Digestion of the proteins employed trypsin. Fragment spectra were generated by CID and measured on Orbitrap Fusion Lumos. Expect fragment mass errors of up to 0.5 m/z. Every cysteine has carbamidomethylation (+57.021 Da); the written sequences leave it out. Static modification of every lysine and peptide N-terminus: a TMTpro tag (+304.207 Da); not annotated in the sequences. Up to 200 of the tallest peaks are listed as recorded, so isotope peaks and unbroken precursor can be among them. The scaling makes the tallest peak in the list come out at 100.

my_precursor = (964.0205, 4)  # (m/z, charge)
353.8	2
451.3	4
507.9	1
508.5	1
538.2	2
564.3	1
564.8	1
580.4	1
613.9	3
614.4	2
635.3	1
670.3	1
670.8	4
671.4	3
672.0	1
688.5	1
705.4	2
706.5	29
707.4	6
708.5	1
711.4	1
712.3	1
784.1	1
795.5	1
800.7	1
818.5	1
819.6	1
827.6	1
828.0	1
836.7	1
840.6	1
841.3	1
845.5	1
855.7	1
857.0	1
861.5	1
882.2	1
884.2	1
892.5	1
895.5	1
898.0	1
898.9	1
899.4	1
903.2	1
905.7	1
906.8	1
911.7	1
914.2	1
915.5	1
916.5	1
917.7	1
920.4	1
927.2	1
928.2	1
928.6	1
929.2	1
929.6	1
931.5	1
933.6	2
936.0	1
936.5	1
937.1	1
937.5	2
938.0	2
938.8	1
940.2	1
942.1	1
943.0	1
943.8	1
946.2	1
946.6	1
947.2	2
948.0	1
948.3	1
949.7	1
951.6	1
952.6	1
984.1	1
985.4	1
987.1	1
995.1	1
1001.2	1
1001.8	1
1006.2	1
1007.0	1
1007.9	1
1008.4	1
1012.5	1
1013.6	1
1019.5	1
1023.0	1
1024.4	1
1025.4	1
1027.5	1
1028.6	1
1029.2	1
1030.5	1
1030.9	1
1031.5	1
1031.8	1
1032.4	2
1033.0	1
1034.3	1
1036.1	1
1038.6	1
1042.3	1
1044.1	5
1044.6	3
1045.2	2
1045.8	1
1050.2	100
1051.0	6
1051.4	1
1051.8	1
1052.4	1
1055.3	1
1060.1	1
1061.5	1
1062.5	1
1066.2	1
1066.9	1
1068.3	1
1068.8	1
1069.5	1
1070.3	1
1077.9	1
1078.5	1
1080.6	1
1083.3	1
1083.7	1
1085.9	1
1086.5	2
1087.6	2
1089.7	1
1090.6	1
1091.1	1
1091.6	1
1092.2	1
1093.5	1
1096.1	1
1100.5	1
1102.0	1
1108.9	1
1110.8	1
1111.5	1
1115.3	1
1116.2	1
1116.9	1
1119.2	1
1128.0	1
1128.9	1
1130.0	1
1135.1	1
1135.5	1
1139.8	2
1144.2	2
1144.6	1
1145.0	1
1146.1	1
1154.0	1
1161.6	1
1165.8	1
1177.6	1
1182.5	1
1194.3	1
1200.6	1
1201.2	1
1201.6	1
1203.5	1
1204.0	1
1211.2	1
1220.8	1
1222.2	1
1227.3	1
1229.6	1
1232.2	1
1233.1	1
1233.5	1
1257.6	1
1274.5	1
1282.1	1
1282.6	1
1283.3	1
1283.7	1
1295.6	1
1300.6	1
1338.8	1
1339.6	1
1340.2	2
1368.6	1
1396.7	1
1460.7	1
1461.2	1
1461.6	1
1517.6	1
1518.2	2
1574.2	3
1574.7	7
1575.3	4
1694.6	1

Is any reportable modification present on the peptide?
Nope.

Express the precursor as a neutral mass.
Using (m/z − 1.00728) × 4, the mass is 3852.053 Da.

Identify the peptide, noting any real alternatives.
RVYGSFLVNPESGYNVSLLYDLENLPASK
Est. probability: 0.99

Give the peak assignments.
  451.3 y1
  613.9 b8²⁺
  670.8 b9²⁺
  706.5 y4
  707.4 y4 13C
  937.5 b14²⁺
  1044.1 b16²⁺
  1050.2 b25³⁺
  1574.7 b25²⁺